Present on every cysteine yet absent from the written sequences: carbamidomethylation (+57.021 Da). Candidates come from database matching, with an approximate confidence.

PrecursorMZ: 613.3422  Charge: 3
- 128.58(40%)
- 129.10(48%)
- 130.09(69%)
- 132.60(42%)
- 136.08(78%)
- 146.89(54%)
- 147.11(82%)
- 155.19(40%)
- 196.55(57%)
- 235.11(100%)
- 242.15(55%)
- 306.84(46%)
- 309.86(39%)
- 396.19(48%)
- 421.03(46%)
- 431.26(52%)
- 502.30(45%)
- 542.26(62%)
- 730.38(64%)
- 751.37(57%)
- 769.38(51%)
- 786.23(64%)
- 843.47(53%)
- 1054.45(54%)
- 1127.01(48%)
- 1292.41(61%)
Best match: QIGADGLNLLINNAAVNK
Chance of being right: 0.90
Other contenders: none
PTMs: none | Bonds covered: 8 of 17 | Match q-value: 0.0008 | Source protein: Zgc:158868 (zgc:158868, A0A671Y4L5) | Residues: 82-99 | Organism: Sparus aurata | Neutral mass: 1837.005 Da | Order taken from the database: Q1-I2, G3-G6, L7-N8, A15-N17
Peak identities: {"147.11": "y1", "130.09": "y1-NH3", "730.38": "y7", "542.26": "b6", "751.37": "b8-H2O", "242.15": "b2", "843.47": "y8", "431.26": "y4", "769.38": "b8", "129.10": "y1-H2O", "502.30": "y5"}

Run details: The specimen is from Sparus aurata. Sample conditions: material: liver; trial: net handling; time: 45 days. Digestion of the proteins employed trypsin. Run on Q Exactive.